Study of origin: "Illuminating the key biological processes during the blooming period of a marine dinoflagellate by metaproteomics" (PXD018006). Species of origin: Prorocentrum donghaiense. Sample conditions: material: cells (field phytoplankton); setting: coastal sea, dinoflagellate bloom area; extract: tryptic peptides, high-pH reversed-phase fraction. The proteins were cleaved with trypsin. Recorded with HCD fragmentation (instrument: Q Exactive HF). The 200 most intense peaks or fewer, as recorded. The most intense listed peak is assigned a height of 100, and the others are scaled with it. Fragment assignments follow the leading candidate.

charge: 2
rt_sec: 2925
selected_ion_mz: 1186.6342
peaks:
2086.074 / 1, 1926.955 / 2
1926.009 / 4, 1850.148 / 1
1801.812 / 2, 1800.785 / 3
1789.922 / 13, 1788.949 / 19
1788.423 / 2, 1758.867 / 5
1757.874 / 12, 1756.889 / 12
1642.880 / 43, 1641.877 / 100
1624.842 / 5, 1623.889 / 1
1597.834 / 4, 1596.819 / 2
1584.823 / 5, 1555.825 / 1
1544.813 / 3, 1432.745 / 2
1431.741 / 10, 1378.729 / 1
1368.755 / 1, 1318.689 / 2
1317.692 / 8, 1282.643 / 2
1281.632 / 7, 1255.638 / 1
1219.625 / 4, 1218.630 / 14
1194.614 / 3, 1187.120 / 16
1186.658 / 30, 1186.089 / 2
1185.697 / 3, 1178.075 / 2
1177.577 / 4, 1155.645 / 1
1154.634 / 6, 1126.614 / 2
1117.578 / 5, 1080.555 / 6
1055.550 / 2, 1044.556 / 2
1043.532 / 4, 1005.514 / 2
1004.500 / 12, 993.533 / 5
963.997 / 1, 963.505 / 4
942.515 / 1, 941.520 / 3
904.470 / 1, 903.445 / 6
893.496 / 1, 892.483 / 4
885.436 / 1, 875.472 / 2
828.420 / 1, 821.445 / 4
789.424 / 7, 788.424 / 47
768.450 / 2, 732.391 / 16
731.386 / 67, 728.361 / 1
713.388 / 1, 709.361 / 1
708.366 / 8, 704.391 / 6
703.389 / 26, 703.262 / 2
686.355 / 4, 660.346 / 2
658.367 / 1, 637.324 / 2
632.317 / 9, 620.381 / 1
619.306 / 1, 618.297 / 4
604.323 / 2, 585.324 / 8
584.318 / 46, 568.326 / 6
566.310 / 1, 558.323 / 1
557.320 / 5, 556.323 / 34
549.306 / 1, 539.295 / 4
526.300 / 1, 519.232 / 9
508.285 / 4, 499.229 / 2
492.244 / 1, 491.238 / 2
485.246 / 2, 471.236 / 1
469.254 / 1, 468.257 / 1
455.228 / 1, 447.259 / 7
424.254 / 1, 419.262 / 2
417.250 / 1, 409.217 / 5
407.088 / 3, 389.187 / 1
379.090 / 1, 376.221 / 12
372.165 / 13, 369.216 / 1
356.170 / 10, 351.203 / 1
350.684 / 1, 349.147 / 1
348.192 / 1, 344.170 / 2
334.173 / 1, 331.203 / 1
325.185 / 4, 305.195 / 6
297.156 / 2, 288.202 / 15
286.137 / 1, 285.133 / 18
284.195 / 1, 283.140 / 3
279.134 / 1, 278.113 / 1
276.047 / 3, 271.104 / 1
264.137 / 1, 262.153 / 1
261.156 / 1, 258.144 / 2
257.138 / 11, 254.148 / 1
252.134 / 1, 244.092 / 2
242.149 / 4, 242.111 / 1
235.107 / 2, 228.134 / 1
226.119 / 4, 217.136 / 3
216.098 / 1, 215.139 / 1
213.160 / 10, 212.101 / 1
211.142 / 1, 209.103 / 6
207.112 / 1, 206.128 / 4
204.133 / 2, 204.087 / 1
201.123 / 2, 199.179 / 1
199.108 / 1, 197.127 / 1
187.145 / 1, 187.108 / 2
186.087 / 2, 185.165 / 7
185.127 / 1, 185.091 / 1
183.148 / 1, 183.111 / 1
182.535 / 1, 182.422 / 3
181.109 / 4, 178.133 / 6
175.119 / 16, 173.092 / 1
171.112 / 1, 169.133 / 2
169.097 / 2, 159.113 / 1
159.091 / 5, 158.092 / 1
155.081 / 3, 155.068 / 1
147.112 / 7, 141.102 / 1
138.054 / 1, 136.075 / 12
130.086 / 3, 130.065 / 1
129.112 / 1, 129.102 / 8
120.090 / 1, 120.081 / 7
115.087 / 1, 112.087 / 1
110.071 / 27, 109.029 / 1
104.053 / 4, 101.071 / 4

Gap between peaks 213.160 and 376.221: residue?
The observed gap, 163.061, agrees with the residue mass of tyrosine (Y), 163.063.

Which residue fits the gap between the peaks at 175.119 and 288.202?
It works out to 113.083, which fits leucine or isoleucine (L/I) (residue mass 113.084).

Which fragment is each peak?
175.119 [y(1) +R], 288.202 [y(2) +I], 417.250 [y(3) +E], 788.424 [y(8)], 903.445 [y(9) +N(+0.98)], 1004.500 [y(10) +T], 1117.578 [y(11) +I], 1218.630 [y(12) +T], 1317.692 [y(13) +V], 1431.741 [y(14) +N], 1544.813 [y(15) +I], 1788.949 [y(17) +FP], 1926.009 [y(18) +H], 963.505 [y(18) 2+], 1080.555 [y(20) 2+ +YA], 213.160 [b(2) +LV], 376.221 [b(3) +Y], 447.259 [b(4) +A], 584.318 [b(5) +H], 731.386 [b(6) +F], 941.520 [b(8) +PI], 1154.634 [b(10) +NV], 1368.755 [b(12) +TI], 1584.823 [b(14) +TN(+0.98)], 1641.877 [b(15) +G], 158.092 [y(1)-NH3], 885.436 [y(9)-H2O], 566.310 [b(5)-H2O], 1624.842 [b(15)-NH3], 185.165 [a(2)], 419.262 [a(4)], 556.323 [a(5)], 703.389 [a(6)], 181.109 [int. AH-CO], 183.111 [int. VT-H2O], 183.148 [int. PI-CO], 187.145 [int. TI-CO], 197.127 [int. TI-H2O], 201.123 [int. VT], 207.112 [int. YA-CO], 209.103 [int. AH], 211.142 [int. PI], 215.139 [int. TI], 216.098 [int. GGT], 228.134 [int. IN], 235.107 [int. YA], 257.138 [int. HF-CO], 258.144 [int. GTV], 285.133 [int. HF], 325.185 [int. PIN], 334.173 [int. VYA], 356.170 [int. AHF], 372.165 [int. YAH], 424.254 [int. PINV], 471.236 [int. VYAH], 519.232 [int. YAHF], 110.071 [imm(H)], 112.087 [imm(R-NH3)], 120.081 [imm(F)], 129.112 [imm(R)], 136.075 [imm(Y)], 286.137 [int. HF iso1], 585.324 [b(5) iso1], 704.391 [a(6) iso1], 732.391 [b(6) iso1], 789.424 [y(8) iso1], 942.515 [b(8) iso1], 1155.645 [b(10) iso1], 1219.625 [y(12) iso1], 1318.689 [y(13) iso1], 1432.745 [y(14) iso1], 1642.880 [b(15) iso1]

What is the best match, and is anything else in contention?
LVYAHFPINVTITN(+0.98)GGGTVEIR
Match probability: 0.99

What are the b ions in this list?
b2, b3, b4, b5, b6, b8, b10, b12, b14 and b15.

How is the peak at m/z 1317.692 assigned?
At m/z 1317.692 the ion is y(13), which denotes the last 13 residues (VTITNGGGTVEIR), charge 1+.

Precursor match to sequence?
A theoretical m/z of 1186.6341 puts the error at +0.1 ppm.